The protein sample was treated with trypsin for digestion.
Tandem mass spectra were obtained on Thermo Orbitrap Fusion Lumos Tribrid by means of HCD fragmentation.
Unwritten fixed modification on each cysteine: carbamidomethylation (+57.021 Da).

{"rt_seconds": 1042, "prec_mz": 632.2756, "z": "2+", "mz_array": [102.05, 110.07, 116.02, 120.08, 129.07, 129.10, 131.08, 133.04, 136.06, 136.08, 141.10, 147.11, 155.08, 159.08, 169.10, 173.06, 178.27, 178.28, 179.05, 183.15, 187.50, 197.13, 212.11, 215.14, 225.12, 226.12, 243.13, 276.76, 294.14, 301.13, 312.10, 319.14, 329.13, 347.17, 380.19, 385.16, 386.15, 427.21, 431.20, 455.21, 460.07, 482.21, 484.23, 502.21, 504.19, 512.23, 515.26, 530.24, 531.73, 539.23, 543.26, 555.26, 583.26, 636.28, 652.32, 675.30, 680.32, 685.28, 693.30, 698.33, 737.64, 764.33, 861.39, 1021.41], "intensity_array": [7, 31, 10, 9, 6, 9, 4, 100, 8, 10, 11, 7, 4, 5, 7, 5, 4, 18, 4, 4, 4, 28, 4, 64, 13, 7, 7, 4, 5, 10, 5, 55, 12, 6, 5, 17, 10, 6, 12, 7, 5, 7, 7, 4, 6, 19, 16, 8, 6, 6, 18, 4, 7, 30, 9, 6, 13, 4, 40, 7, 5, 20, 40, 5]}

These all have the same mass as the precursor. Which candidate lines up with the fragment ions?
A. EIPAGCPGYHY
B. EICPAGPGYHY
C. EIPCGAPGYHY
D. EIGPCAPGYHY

Answer: B
Counting the matched b and y ions gives 6 for A, 10 for B, 7 for C and 6 for D.

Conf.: 0.99
Peak identities: y2 319.14 | y3 482.21 | y4 539.23 | y5 636.28 | y6 693.30 | y7 764.33 | y8 861.39 | y8^2+ 431.20 | y9 1021.41 | b2 243.13 | y2-H2O 301.13 | b2-H2O 225.12 | b3-H2O 385.16 | a1 102.05 | a2 215.14 | internal AG 129.07 | internal PA-CO 141.10 | internal GP 155.08 | internal PA 169.10 | internal GPG 212.11 | internal PAG 226.12 | internal CPA 329.13 | internal PAGPG 380.19 | internal CPAG 386.15 | internal PGYH 455.21 | internal PAGPGY 543.26 | imm H 110.07 | imm C(cam) 133.04 | imm Y 136.08